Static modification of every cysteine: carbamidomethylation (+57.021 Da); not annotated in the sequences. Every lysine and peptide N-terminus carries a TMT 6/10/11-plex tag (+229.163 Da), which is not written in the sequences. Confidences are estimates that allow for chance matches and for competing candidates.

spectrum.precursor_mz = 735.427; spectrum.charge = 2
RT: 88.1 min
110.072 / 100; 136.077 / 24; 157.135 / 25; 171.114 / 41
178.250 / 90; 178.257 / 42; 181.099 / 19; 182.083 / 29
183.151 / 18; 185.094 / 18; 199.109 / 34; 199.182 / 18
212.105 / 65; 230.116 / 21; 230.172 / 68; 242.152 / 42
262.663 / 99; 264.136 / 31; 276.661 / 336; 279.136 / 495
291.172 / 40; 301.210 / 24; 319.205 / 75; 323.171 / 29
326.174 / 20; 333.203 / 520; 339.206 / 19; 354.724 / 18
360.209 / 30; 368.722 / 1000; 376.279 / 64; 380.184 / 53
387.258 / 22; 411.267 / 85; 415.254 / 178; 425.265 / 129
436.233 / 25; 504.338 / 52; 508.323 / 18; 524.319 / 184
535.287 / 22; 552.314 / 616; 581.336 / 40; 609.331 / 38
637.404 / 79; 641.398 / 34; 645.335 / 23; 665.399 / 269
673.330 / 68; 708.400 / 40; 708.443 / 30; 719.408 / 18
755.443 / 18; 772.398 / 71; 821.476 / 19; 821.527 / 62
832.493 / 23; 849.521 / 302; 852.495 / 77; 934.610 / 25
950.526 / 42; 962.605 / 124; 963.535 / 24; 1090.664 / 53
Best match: ANHLAIIQTPY
Estimated probability: 99%
Other contenders: nothing close
Modifications: only the fixed ones
Calculated monoisotopic mass: 1468.8241 Da
Backbone bonds with an ion: 10 of 10
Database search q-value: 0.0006
Source protein: Putative signal transduction protein with CBS and DRTGG domains (Dhaf_2409, B8FTK3)
Protein's organism: Desulfitobacterium hafniense
Observed mass: 1468.839 Da
Residues whose order the peaks leave open: none
Fragment matches:
182.083 y1
279.136 y2
380.184 y3
301.210 b1
415.254 b2
552.314 b3
665.399 b4
368.722 b5++
849.521 b6
425.265 b6++
962.605 b7
1090.664 b8
535.287 b3-NH3
719.408 b5-NH3
360.209 b5-NH3++
832.493 b6-NH3
387.258 a2
524.319 a3
637.404 a4
821.527 a6
934.610 a7
171.114 internal TP-CO
181.099 internal TP-H2O
199.109 internal TP
212.105 internal QT-H2O
230.116 internal QT
242.152 internal IQ
436.233 internal NHLA
110.072 Imm-H
136.077 Imm-Y
230.172 whole tag

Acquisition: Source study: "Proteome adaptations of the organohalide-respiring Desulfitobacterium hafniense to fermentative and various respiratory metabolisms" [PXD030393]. Biological source: Desulfitobacterium hafniense DCB-2. Sample details: strain: DCB-2; material: cells; extract: OFF-Gel peptide fraction; fraction: 09. Digested with trypsin. Data were collected with HCD fragmentation on Orbitrap Fusion Lumos.